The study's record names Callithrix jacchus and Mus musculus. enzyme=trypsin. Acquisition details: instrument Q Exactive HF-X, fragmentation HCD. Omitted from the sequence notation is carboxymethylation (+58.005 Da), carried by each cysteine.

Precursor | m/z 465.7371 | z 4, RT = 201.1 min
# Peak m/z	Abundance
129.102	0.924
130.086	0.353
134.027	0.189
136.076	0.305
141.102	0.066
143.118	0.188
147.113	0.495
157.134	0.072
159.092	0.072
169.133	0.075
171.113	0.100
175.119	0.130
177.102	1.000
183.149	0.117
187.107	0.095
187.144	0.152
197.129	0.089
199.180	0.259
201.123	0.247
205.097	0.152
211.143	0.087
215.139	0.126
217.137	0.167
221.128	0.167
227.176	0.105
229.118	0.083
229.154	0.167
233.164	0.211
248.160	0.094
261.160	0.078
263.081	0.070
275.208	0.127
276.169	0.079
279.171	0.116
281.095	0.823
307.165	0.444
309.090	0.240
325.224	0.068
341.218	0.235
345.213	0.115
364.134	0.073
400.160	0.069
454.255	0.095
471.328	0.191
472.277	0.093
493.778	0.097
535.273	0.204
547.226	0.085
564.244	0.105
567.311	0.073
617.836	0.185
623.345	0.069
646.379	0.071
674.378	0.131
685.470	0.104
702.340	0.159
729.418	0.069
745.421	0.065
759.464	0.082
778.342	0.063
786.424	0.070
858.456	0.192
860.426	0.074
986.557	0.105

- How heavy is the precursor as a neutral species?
  (m/z − 1.00728) × 4 = 1858.919 Da.

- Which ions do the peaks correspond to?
  * 177.102 = a2
* 129.102 = y1-H2O
* 147.113 = y1
* 130.086 = y1-NH3
* 858.456 = y7
* 471.328 = y4
* 617.836 = y10^2
* 205.097 = b2
* 674.378 = y11^2
* 275.208 = y2
* 986.557 = y8
* 493.778 = y8^2
* 567.311 = y9^2
* 729.418 = y6
* 325.224 = internal-PVK

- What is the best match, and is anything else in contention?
  GFCFITFKEEEPVKK
ID confidence: 99%
Lower-ranked matches: none

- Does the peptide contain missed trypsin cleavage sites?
  After K8 and K14; 2 in total.

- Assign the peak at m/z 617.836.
  Peak m/z 617.836 -> y10^2: the last 10 residues (TFKEEEPVKK), charge 2+.

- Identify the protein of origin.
  Heterogeneous nuclear ribonucleoprotein D0 (Hnrnpd, Q60668, Mus musculus), residues 224 to 238; it is shared, with other genes numbering 1.

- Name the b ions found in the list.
  b2.